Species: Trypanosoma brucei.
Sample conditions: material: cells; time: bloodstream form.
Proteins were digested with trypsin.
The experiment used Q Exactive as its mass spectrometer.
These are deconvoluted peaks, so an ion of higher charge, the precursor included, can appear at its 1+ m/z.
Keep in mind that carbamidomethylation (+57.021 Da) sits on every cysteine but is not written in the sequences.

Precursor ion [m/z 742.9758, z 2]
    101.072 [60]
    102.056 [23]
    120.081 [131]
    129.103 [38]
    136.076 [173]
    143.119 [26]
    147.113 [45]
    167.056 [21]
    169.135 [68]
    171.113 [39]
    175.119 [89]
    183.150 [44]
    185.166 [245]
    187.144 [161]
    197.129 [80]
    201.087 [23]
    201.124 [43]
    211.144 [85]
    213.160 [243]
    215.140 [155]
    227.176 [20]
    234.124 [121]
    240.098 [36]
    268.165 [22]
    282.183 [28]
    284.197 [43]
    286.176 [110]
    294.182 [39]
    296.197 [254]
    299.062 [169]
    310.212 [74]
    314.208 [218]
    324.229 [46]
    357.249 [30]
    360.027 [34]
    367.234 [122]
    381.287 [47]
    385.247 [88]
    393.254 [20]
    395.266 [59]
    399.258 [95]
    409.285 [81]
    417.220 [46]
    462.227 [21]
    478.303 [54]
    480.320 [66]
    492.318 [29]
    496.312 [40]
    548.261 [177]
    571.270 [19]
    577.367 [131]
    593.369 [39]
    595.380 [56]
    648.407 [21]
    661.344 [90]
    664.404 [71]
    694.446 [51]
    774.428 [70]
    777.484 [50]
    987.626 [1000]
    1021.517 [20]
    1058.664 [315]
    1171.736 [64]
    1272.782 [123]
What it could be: {"VLTIAPLIATVVFK": "very strong"}
Modifications: none | Molecular formula: C73H125N15O17 | Monoisotopic mass: 1483.9378 Da | Mass error: -0.5 ppm | Intensity explained: 71% | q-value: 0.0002 | Source protein: ribose-phosphate diphosphokinase (Tb05.26K5.180, Q57ZX2) | Measured neutral mass: 1483.937 Da | Order taken from the database: V1-L2
Explained peaks: {"147.113": "y_1 +K", "294.182": "y_2 +F", "393.254": "y_3 +V", "492.318": "y_4 +V", "593.369": "y_5 +T", "664.404": "y_6 +A", "777.484": "y_7 +I", "987.626": "y_9 +PL", "1058.664": "y_10 +A", "1171.736": "y_11 +I", "1272.782": "y_12 +T", "213.160": "b_2 +VL", "314.208": "b_3 +T", "595.380": "b_6 +IAP", "129.103": "y_1-H2O", "296.197": "b_3-H2O", "409.285": "b_4-H2O", "480.320": "b_5-H2O", "577.367": "b_6-H2O", "185.166": "a_2", "183.150": "PL-CO internal", "187.144": "LT-CO internal", "197.129": "LT-H2O internal", "201.124": "TV internal", "211.144": "PL internal", "215.140": "LT internal", "227.176": "LI internal", "268.165": "TIA-H2O internal", "282.183": "IAP internal", "286.176": "TIA internal", "324.229": "PLI internal", "385.247": "IATV internal", "395.266": "IAPL internal", "399.258": "LTIA internal", "496.312": "PLIAT internal", "120.081": "immonium F"}